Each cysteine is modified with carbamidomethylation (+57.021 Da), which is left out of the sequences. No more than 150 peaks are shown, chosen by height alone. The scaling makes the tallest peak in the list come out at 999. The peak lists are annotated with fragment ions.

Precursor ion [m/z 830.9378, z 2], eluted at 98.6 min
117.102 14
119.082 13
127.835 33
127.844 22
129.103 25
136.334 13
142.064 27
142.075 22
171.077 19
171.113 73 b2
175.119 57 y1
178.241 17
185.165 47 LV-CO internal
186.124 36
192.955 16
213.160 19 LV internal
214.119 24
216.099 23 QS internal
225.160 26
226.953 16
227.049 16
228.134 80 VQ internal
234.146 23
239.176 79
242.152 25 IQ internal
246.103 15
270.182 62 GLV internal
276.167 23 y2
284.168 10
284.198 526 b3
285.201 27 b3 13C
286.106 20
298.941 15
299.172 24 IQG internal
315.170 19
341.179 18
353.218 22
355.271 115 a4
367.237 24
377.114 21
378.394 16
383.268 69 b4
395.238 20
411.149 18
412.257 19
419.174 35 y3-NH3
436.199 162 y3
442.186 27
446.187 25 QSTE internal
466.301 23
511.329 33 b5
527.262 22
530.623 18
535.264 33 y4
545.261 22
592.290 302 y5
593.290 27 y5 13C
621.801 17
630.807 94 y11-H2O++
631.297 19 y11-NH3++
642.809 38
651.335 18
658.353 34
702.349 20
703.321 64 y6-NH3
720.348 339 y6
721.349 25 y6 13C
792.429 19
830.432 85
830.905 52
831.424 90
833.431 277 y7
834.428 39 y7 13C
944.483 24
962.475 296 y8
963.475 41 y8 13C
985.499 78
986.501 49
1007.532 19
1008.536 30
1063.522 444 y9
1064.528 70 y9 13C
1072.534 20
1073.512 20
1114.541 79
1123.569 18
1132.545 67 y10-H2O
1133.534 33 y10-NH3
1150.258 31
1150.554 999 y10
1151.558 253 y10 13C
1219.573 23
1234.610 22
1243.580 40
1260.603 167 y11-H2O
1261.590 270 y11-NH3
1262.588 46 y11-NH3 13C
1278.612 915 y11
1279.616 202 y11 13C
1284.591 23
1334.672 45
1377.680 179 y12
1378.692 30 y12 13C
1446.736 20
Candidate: LGLVQSTEIQGVCTR
Posterior probability: 99%
Competing matches: nothing close
Chemical formula: C69H121N21O24S
Precursor error: -0.2 ppm
Share of listed intensity explained: 80%
Bond coverage: 13 of 14
Observed mass: 1659.861 Da
Residues whose order the peaks leave open: L1-G2

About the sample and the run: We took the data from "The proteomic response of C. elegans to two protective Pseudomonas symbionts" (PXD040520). Organism: Caenorhabditis elegans. Sample details: material: whole body; genotype: wild type; treatment: Escherichia coli OP50 (control); time: 12 h post L4 (young adult); medium: peptone-free medium plates. Enzyme used for proteolysis: trypsin. Note that the data were acquired on Orbitrap Fusion Lumos with HCD fragmentation.